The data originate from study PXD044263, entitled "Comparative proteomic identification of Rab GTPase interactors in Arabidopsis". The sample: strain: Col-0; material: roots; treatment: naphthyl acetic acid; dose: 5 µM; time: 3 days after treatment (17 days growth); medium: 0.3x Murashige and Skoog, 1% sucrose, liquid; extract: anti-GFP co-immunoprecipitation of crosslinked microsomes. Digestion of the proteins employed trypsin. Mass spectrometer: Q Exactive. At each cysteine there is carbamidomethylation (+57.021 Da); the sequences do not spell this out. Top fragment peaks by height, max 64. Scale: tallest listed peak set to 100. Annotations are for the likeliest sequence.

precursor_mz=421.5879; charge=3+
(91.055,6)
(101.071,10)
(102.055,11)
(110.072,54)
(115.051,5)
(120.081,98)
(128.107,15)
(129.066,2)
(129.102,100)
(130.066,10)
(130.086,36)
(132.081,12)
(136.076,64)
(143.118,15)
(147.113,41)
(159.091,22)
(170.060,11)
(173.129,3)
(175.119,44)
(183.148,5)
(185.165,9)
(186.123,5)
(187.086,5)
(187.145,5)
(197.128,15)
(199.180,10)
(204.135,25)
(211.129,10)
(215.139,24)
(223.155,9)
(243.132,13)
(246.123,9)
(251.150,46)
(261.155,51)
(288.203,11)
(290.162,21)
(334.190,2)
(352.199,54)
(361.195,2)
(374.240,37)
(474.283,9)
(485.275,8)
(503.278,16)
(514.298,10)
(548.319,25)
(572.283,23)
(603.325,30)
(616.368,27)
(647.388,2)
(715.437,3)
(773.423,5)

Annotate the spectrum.
y1 +K = 147.11 | y2 +G = 204.14 | y3 +G = 261.16 | y4 +L = 374.24 | y5 +E = 503.28 | y6 +L = 616.37 | y7 +V = 715.44 | b2 +HL = 251.15 | b3 +T = 352.20 | b5 +PV = 548.32 | b6 +V = 647.39 | y1-H2O = 129.10 | y1-NH3 = 130.09 | y2-H2O = 186.12 | y5-H2O = 485.28 | b3-H2O = 334.19 | a2 = 223.16 | int. GG = 115.05 | int. LT-CO = 187.15 | int. PV = 197.13 | int. LT = 215.14 | int. LE = 243.13 | immonium E = 102.06 | immonium H = 110.07

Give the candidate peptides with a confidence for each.
HLTPVVLELGGK
How sure: 0.99
Could also be: n/a